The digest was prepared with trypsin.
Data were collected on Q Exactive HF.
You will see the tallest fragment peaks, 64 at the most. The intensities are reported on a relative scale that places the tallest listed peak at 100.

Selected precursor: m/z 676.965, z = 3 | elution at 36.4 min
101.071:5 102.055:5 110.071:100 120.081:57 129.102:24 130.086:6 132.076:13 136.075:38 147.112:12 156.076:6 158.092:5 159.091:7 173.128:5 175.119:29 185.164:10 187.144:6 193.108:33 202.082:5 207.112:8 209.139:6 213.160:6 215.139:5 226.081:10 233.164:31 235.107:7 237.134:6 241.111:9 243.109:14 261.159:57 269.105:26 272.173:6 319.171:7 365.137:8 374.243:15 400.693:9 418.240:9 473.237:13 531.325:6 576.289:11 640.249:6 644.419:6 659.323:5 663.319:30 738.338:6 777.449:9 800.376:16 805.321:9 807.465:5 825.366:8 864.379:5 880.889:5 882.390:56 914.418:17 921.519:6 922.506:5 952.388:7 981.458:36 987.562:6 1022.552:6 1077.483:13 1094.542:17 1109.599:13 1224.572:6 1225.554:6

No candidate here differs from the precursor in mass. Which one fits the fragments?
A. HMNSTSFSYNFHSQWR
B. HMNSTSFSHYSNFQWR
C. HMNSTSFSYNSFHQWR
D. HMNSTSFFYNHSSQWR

D: HMNSTSFFYNHSSQWR. Matching the b and y ions to the spectrum gives 6 for A, 5 for B, 5 for C and 11 for D.

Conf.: confident, 99%
Fragment matches:
mz,ion
110.071,Imm-H
120.081,Imm-F
136.075,Imm-Y
663.319,y(5)
175.119,y(1)
269.105,b(2)
914.418,y(7)
800.376,y(6)
1077.483,y(8)
576.289,y(4)
400.693,y(6) 2+
241.111,a(2)
805.321,b(7)
207.112,internal SF-CO
365.137,b(3)-H2O
159.091,Imm-W
235.107,internal SF
952.388,b(8)
640.249,b(6)-H2O
202.082,internal NS
101.071,Imm-Q
880.889,y(14) 2+
158.092,y(1)-NH3
Likely also present: LFIVGSNSSSSTR (2+), giving b(2) 261.159, b(3) 374.243, y(7) 738.338, y(8) 825.366, y(9) 882.390, y(10) 981.458, y(11) 1094.542